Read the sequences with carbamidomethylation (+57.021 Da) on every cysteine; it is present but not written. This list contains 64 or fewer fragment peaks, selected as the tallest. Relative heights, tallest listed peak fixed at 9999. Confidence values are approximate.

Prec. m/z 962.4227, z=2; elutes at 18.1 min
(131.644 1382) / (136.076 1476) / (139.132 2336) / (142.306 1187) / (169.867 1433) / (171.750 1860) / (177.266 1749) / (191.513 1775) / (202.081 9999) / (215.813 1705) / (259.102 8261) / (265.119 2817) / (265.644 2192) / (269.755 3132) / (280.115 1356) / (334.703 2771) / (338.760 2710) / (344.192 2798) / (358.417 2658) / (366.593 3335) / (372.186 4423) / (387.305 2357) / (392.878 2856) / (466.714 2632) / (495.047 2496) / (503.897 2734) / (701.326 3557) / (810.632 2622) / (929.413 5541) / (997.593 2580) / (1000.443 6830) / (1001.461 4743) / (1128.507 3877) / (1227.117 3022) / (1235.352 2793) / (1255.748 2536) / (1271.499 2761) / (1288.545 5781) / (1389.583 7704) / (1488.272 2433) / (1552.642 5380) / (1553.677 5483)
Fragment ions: y7 at 701.326 | y9 +NN at 929.413 | y10 +A at 1000.443 | y11 +Q at 1128.507 | y12 +C at 1288.545 | y13 +T at 1389.583 | y14 +Y at 1552.642 | b2 +NS at 202.081 | b3 +G at 259.102 | b4 +L at 372.186 | a4 at 344.192 | int(YT) at 265.119 | imm(Y) at 136.076
Suggested sequence: NSGLYTCQANNSASGHSR
Confidence: high
Modified residues: only the fixed ones
Formula: C75H118N28O30S
Theoretical neutral mass: 1922.8289 Da
Intensity explained: 48%
Bonds covered: 9 of 17
Residues the ladder does not order: N1-S2, S12-R18

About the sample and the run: Precursors were fragmented using HCD. Sample: chemically synthesised peptides.